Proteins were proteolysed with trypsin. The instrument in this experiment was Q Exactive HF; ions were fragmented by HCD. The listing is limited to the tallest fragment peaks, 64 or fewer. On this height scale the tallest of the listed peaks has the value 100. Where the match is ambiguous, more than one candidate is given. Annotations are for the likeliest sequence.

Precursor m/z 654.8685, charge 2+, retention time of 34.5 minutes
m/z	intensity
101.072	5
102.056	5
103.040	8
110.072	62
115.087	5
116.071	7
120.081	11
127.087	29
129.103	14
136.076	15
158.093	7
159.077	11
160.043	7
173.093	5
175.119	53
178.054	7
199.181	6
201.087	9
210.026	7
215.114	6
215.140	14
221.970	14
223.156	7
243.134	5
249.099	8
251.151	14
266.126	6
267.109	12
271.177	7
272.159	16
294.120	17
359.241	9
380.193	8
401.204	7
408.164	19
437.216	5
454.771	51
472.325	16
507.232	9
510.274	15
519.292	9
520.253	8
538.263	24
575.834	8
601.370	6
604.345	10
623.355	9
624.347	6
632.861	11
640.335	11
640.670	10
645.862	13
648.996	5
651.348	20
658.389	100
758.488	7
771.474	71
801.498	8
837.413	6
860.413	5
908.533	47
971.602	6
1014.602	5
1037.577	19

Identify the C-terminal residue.
Arginine (R).

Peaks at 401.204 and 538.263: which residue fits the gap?
Delta = 137.059; match: histidine (H) (residue mass 137.059).

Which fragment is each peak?
102.056 -> imm. E; 110.072 -> imm. H; 158.093 -> y1-NH3; 159.077 -> b2; 175.119 -> y1; 215.140 -> int(LE-CO); 223.156 -> int(HL-CO); 243.134 -> int(LE); 249.099 -> int(EH-H2O); 251.151 -> int(HL); 267.109 -> int(EH); 271.177 -> y2-NH3; 272.159 -> b3; 359.241 -> y3; 380.193 -> int(LEH); 401.204 -> b4; 437.216 -> int(GLEH); 454.771 -> y8²⁺; 472.325 -> y4; 519.292 -> y9²⁺; 520.253 -> b5-H2O; 538.263 -> b5; 575.834 -> y10²⁺; 601.370 -> y5; 604.345 -> y11²⁺; 623.355 -> a6; 645.862 -> precursor-H2O²⁺; 651.348 -> b6; 658.389 -> y6; 771.474 -> y7; 837.413 -> b8; 908.533 -> y8; 1037.577 -> y9

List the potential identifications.
TGLEHLGEIALR
Estimated probability: 99%